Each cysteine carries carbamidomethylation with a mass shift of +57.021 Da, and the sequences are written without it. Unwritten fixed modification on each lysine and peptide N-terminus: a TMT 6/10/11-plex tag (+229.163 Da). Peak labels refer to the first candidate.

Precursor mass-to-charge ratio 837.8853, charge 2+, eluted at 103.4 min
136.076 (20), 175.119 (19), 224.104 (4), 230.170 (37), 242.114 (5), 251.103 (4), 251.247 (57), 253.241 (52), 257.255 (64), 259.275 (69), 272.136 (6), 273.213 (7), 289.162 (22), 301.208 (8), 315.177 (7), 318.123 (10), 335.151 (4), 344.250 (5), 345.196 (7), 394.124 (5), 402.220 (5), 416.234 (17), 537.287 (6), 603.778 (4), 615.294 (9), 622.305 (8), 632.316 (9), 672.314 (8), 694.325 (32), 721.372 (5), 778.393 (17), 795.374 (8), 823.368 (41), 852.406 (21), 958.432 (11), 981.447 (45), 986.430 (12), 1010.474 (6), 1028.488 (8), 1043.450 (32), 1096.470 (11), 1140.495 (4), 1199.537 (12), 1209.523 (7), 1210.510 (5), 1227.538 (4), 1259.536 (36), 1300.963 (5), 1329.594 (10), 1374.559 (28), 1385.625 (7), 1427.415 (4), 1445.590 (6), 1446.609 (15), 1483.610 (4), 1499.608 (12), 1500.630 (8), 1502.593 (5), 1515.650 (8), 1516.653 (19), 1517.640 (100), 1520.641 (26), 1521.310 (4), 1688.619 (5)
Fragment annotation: 175.119: y1, 335.151: y2, 632.316: y5, 852.406: y7, 981.447: y8, 1096.470: y9, 1259.536: y10, 1374.559: y11, 301.208: b1, 416.234: b2, 694.325: b4, 823.368: b5, 986.430: b6, 1043.450: b7, 1140.495: b8, 1227.538: b9, 318.123: y2-NH3, 615.294: y5-NH3, 672.314: y6-NH3, 1209.523: b9-H2O, 273.213: a1, 795.374: a5, 958.432: a6, 1199.537: a9, 224.104: internal GPS-H2O, 242.114: internal GPS, 394.124: internal DYD, 136.076: Y immonium, 230.170: tag ion
Matches:
1. ADYDEYGPSICR (99%)
Modifications: only the fixed ones
Chemical formula: C69[13C]4H108N17[15N]O25S
Precursor error: +0.1 ppm
Share of listed intensity explained: 44%
Cleavages seen: 11 of 11
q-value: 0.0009
Order not shown by the fragments: none

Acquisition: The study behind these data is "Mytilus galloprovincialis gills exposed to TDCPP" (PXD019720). The sample was taken from Mytilus galloprovincialis. Conditions of this sample: run type: fraction series; material: gills; mixed conditions: control, solvent control (acetone) and TDCPP 10 µg/L at 7 and 28 days; extract: high pH reversed-phase peptide fraction; fraction: fraction 1. Proteins were cut into peptides with trypsin. The instrument used was LTQ Orbitrap Elite.